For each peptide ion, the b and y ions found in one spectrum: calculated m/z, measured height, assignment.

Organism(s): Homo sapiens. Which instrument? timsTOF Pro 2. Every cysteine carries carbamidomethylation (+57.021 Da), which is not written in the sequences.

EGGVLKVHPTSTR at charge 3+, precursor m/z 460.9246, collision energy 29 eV
[281.153, 274] y5++, [343.161, 177] b4, [349.683, 282] y6++, [363.199, 245] y3, [399.217, 130] y7++, [459.264, 26] b9++, [463.264, 214] y8++, [464.246, 562] y4, [519.806, 368] y9++, [561.299, 1000] y5,
[569.341, 232] y10++, [597.851, 29] y11++, [626.362, 188] y12++, [683.409, 162] b7, [698.358, 781] y6, [797.426, 232] y7, [820.468, 151] b8, [925.521, 172] y8, [1038.605, 26] y9

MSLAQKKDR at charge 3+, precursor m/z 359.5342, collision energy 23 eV
[290.146, 153] y2, [330.181, 143] b6++, [332.164, 203] b3, [373.219, 288] y6++, [418.241, 278] y3, [429.761, 436] y7++, [473.277, 1000] y8++, [546.336, 200] y4, [674.394, 156] y5, [745.432, 455] y6,
[858.516, 125] y7

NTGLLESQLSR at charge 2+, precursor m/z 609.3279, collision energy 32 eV
[216.098, 264] b2, [262.151, 553] y2, [273.119, 401] b3, [375.235, 132] y3, [386.203, 609] b4, [499.287, 325] b5, [503.294, 376] y4, [590.326, 858] y5, [628.330, 117] b6, [719.368, 645] y6,
[832.452, 1000] y7, [843.421, 117] b8, [945.536, 274] y8, [1002.558, 924] y9, [1043.537, 162] b10, [1103.605, 122] y10

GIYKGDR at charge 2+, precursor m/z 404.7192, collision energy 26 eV
[347.167, 396] y3, [475.262, 143] y4, [519.293, 50] b5, [634.320, 102] b6, [638.326, 1000] y5, [751.410, 104] y6

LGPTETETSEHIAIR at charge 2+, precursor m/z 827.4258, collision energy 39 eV
[288.203, 844] y2, [359.240, 1000] y3, [472.324, 740] y4, [498.256, 448] b5, [599.304, 656] b6, [609.383, 448] y5, [728.346, 417] b7, [738.426, 656] y6, [825.458, 490] y7, [829.394, 729] b8,
[926.505, 469] y8, [1045.468, 427] b10, [1055.548, 583] y9, [1156.596, 500] y10, [1182.527, 240] b11, [1285.638, 354] y11, [1295.611, 240] b12

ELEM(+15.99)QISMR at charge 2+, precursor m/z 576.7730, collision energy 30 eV
[243.134, 258] b2, [306.159, 317] y2, [372.177, 365] b3, [393.191, 1000] y3, [506.276, 656] y4, [519.212, 204] b4, [634.334, 602] y5, [647.271, 387] b5, [760.355, 339] b6, [781.370, 613] y6,
[910.412, 387] y7, [1023.496, 226] y8

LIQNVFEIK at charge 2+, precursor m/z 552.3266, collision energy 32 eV
[227.175, 158] b2, [260.197, 222] y2, [355.234, 262] b3, [389.239, 158] y3, [469.277, 259] b4, [536.308, 844] y4, [568.345, 144] b5, [635.376, 476] y5, [749.419, 870] y6, [844.456, 170] b7,
[877.478, 1000] y7, [990.562, 334] y8

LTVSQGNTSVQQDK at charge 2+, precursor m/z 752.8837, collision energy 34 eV
[215.139, 593] b2, [262.140, 593] y2, [390.198, 571] y3, [401.239, 912] b4, [518.257, 1000] y4, [529.298, 725] b5, [586.320, 121] b6, [617.325, 714] y5, [700.362, 505] b7, [704.357, 615] y6,
[801.410, 396] b8, [805.405, 220] y7, [888.442, 385] b9, [919.448, 835] y8, [976.469, 769] y9, [987.511, 110] b10, [1104.528, 406] y10, [1115.569, 110] b11, [1191.560, 439] y11, [1290.628, 253] y12,
[1358.655, 121] b13

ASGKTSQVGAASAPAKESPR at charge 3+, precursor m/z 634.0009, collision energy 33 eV
[272.172, 263] y2, [392.719, 480] y7++, [408.714, 510] b9++, [428.238, 237] y8++, [444.233, 439] b10++, [445.241, 409] b5, [471.754, 510] y9++, [488.246, 126] y4, [507.272, 328] y10++, [523.267, 475] b12++,
[571.302, 288] y12++, [616.341, 222] y5, [620.836, 419] y13++, [660.331, 151] b7, [684.865, 121] y14++, [687.378, 141] y6, [728.381, 444] y15++, [759.400, 359] b8, [778.905, 348] y16++, [784.431, 1000] y7,
[816.421, 273] b9, [855.468, 278] y8, [871.463, 424] y18++, [887.458, 222] b10, [914.979, 303] y19++, [942.500, 217] y9, [958.495, 51] b11, [1013.537, 247] y10, [1045.527, 323] b12, [1084.575, 131] y11,
[1116.564, 151] b13, [1141.596, 510] y12, [1240.664, 318] y13, [1284.654, 308] b15, [1368.723, 202] y14

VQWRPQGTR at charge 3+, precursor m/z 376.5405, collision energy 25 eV
[231.127, 158] y4++, [276.167, 120] y2, [333.188, 127] y3, [357.704, 237] y6++, [450.744, 634] y7++, [461.247, 28] y4, [514.773, 1000] y8++, [558.299, 366] y5, [570.315, 132] b4, [714.401, 99] y6,
[900.480, 155] y7